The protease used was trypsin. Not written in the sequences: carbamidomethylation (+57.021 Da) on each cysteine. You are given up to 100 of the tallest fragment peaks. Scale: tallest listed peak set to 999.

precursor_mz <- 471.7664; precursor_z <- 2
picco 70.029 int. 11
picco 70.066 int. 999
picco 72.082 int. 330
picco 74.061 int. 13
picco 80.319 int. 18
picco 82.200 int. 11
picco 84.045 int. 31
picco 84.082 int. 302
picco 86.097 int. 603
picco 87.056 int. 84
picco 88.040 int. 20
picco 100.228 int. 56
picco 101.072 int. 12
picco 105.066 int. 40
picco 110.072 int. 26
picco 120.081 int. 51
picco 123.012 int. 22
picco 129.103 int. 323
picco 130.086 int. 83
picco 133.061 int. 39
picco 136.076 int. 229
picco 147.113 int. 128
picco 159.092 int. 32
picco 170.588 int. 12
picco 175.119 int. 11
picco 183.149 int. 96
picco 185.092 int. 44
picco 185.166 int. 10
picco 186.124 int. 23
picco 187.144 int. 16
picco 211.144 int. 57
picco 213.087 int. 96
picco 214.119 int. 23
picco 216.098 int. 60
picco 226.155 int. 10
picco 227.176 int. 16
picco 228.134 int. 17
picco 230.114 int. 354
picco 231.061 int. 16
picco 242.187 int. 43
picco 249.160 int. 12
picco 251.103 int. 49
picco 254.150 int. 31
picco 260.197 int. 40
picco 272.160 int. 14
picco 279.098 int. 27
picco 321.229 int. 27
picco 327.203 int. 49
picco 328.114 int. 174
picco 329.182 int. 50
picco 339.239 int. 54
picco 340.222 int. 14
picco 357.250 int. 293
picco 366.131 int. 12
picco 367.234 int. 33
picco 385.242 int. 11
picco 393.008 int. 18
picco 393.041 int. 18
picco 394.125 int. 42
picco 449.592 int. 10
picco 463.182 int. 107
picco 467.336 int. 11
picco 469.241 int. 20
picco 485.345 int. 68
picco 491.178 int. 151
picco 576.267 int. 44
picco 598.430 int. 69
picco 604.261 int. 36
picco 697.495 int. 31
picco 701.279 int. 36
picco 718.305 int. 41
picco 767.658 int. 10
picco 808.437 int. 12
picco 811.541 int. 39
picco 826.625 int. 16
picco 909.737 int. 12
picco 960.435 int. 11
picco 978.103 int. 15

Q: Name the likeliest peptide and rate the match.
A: SQLASILPN
Confidence in the match: 90%

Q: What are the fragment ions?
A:
  70.07 immonium P
  84.05 immonium Q-NH3
  86.10 immonium L/I
  87.06 immonium N
  101.07 immonium Q
  133.06 y1
  213.09 y2-NH3
  216.10 b2
  230.11 y2
  254.15 int. LAS-H2O
  272.16 int. LAS
  329.18 b3
  385.24 int. LASI
  469.24 b5-H2O

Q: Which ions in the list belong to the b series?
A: b2 and b3.

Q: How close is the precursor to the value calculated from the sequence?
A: +0.1 ppm, based on a calculated m/z of 471.7664.

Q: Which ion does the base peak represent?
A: That peak, m/z 70.066, is immonium P: the immonium ion of proline.

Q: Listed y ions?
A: y1 and y2.